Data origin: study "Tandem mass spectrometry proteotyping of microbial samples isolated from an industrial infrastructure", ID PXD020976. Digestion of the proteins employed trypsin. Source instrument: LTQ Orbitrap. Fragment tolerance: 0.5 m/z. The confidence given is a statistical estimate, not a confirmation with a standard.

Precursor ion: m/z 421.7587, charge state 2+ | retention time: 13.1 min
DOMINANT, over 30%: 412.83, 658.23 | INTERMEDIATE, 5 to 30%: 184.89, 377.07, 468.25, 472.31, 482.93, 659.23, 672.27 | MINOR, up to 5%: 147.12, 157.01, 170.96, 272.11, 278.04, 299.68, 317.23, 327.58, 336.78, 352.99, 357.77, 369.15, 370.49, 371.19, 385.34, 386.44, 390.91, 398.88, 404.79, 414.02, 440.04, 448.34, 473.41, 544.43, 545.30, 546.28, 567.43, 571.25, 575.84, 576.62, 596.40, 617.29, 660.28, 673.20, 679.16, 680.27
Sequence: ALNNLGIK
ID confidence: 0.80
Next best: VATVSLPR - 0.05
Neutral mass: 841.503 Da
Marked peaks (top candidate):
157.01	a2
184.89	b2
412.83	precursor-H2O^2
658.23	y6
659.23	y6 isotope
679.16	b7-NH3
680.27	b7-NH3 isotope